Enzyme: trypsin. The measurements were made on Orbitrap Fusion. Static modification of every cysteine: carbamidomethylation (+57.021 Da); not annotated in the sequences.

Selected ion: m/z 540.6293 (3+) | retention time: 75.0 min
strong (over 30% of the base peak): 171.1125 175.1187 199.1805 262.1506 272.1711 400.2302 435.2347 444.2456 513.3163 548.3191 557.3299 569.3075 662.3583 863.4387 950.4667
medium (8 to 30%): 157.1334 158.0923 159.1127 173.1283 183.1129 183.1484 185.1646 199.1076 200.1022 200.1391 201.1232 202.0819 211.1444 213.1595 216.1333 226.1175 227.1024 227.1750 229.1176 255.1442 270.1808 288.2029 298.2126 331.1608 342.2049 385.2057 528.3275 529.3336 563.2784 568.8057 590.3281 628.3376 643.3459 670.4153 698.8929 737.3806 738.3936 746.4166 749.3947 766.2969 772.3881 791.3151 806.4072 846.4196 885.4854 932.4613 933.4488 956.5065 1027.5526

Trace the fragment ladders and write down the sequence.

The precursor ion (m/z 540.6293, charge 3+) has a neutral mass of 1618.866 Da.

y-ion ladder, read starting at the C-terminus, from H2O plus a proton (19.018):
y1 175.1187: +156.1009 = R
y2 272.1711: +97.0524 = P
y3 435.2347: +163.0636 = Y
y4 548.3191: +113.0844 = L/I
y5 662.3583: +114.0392 = N
y6 749.3947: +87.0364 = S
y7 806.4072: +57.0125 = G
y8 863.4387: +57.0315 = G
y9 950.4667: +87.0280 = S
Subtract the last y ion from the whole peptide (MH+): 669.41 = a stretch that the mass alone does not identify

The b-ion series, read from the N-terminus, with a start of 1.007 (one proton):
b2 216.1333: +215.1260 = a gap, perhaps K + S
b3 331.1608: +115.0275 = D
b4 444.2456: +113.0848 = L/I
b5 557.3299: +113.0843 = L/I
b6 670.4153: +113.0854 = L/I

Combined: <gap 215.1260>DLLLSGGSNLYPR. These steps give only the mass of each gap. L = Leu or Ile.

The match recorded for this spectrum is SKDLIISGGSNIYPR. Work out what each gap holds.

- SK: calculated 215.127, observed 215.1260
Total: 1618.868 Da calculated, 1618.866 Da from the precursor.

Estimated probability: 99%
Fragment ions:
175.1187 → y1
272.1711 → y2
435.2347 → y3
548.3191 → y4
662.3583 → y5
749.3947 → y6
806.4072 → y7
863.4387 → y8
950.4667 → y9
216.1333 → b2
331.1608 → b3
444.2456 → b4
557.3299 → b5
670.4153 → b6
158.0923 → y1-NH3
255.1442 → y2-NH3
846.4196 → y8-NH3
932.4613 → y9-H2O
933.4488 → y9-NH3
199.1076 → b2-NH3
529.3336 → a5
173.1283 → int. IS-CO
183.1129 → int. IS-H2O
199.1805 → int. LI-CO
201.1232 → int. IS
202.0819 → int. SN
227.1750 → int. LI
229.1176 → int. DL
342.2049 → int. DLI